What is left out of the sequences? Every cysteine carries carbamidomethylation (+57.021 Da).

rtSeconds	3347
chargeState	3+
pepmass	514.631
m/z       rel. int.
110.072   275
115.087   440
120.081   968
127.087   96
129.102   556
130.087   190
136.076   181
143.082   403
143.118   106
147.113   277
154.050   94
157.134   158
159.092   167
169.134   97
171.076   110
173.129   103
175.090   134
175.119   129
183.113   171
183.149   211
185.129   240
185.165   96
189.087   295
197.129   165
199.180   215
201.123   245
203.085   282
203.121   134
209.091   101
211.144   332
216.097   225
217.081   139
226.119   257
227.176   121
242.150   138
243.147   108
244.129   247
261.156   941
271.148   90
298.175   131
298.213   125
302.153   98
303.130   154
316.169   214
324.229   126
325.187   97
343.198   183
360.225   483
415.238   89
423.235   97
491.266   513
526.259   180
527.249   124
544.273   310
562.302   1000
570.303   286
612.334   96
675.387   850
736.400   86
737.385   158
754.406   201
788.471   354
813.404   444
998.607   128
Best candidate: AAVTNSPLIIAMVNK
Confidence: secure, 99%
Mods: none
Elemental formula: C68H120N18O20S
Bond coverage: 11 of 14
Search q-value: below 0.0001
Order not shown by the fragments: N5-S6, P7-L8
What each peak is:
ion	m/z
y_1	147.113
y_2	261.156
y_3	360.225
y_4	491.266
y_5	562.302
y_6	675.387
y_7	788.471
y_9	998.607
b_2	143.082
b_3	242.150
b_4	343.198
b_6	544.273
b_8	754.406
y_1-H2O	129.102
y_1-NH3	130.087
y_2-H2O	243.147
y_2-NH3	244.129
b_4-H2O	325.187
b_6-H2O	526.259
b_6-NH3	527.249
b_8-H2O	736.400
b_8-NH3	737.385
a_2	115.087
int. IA-CO	157.134
int. VT-CO	173.129
int. AM-CO	175.090
int. VT-H2O	183.113
int. PL-CO	183.149
int. IA	185.129
int. LI-CO	199.180
int. VT	201.123
int. AM	203.085
int. PL	211.144
int. TN	216.097
int. LI	227.176
int. SPL	298.175
int. IIA	298.213
int. AMV	302.153
int. TNS	303.130
int. IAM	316.169
int. PLI	324.229
int. IAMV	415.238

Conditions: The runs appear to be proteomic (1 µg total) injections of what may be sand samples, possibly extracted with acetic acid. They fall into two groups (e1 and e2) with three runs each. The peptides result from digestion with trypsin. Spectra were acquired by HCD fragmentation.